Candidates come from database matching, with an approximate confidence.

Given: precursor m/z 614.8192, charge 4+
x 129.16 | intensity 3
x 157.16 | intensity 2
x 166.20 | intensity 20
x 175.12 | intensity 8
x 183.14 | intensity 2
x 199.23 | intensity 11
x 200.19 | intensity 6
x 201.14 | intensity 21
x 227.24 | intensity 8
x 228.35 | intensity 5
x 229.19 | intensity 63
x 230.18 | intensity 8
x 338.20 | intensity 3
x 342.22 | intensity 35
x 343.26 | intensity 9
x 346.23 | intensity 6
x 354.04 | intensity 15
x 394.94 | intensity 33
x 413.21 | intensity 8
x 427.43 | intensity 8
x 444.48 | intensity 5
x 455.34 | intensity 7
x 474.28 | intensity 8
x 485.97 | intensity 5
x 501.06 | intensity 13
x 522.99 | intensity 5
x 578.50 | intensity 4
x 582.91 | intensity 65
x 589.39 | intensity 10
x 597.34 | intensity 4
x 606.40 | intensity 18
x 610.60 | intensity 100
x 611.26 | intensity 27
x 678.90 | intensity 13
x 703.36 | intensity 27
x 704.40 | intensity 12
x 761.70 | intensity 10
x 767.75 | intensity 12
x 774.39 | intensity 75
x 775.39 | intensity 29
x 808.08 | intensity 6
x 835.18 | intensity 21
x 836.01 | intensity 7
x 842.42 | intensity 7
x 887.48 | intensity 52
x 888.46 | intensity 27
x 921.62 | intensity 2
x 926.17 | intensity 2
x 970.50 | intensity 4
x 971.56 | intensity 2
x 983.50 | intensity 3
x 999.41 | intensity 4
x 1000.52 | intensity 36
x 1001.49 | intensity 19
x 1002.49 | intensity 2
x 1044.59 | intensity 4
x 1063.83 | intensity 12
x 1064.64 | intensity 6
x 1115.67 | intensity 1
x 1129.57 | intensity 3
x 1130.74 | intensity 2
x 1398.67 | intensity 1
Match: ESRLEVQQLQADRDSLQERR [firm, 98%]
Modifications: none
Formula: C99H170N36O37
Backbone bonds with an ion: 6 of 19
Species: Mus musculus
Residues the ladder does not order: E1-Q7, L9-Q10, A11-D14, S15-E18
Marked peaks: {"175.12": "y1", "166.20": "y2^2", "394.94": "y6^2", "808.08": "y13^2", "842.42": "b7", "970.50": "b8", "485.97": "b8^2", "606.40": "b10^2", "835.18": "b14^2", "1063.83": "b18^2", "761.70": "b19^3", "157.16": "y1-H2O", "199.23": "b2-H2O", "610.60": "prec-H2O^4", "971.56": "b8 13C"}

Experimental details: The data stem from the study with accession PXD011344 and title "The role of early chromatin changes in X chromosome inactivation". The origin of the sample is Mus musculus. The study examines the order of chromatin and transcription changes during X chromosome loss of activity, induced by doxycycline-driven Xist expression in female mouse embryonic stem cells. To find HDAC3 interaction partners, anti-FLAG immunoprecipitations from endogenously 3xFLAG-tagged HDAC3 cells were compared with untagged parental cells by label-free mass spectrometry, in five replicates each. Sample conditions: strain: TX1072 female embryonic stem cell line or derived clone; material: embryonic stem cell nuclear extract; extract: anti-FLAG immunoprecipitation, on-bead digest. Proteins were subjected to digestion with trypsin. Instrument: Orbitrap Fusion; fragmentation: HCD. Fragment m/z values are accurate only to about 0.5.